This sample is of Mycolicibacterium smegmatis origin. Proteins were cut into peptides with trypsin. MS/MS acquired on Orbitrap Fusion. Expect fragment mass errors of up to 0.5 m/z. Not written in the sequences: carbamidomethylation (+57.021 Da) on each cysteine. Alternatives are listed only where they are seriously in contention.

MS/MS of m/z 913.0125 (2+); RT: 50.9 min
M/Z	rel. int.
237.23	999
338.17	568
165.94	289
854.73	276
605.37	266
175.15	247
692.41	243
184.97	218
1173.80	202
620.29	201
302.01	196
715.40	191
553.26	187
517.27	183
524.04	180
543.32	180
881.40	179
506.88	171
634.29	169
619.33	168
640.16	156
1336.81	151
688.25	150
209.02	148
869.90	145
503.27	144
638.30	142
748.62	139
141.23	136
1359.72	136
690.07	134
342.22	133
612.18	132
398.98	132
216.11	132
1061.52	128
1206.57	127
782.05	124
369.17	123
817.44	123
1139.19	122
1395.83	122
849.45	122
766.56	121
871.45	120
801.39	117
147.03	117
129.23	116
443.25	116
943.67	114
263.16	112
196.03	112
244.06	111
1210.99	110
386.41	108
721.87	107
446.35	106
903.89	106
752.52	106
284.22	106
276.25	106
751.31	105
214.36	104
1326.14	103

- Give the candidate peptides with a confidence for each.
  VHTAGSVGGSTAIVAASLVK (firm, 99%)

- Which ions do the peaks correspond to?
  147.03	y1
446.35	y4
517.27	y5
871.45	y9
1173.80	y13
1359.72	y15
237.23	b2
338.17	b3
553.26	b6
766.56	b9
342.22	y3-NH3
634.29	b7-H2O
209.02	a2
903.89	parent-H2O++

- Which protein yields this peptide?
  Acetyl-CoA acetyltransferase (MSMEG_5923, A0R4R1), residues 82 to 101.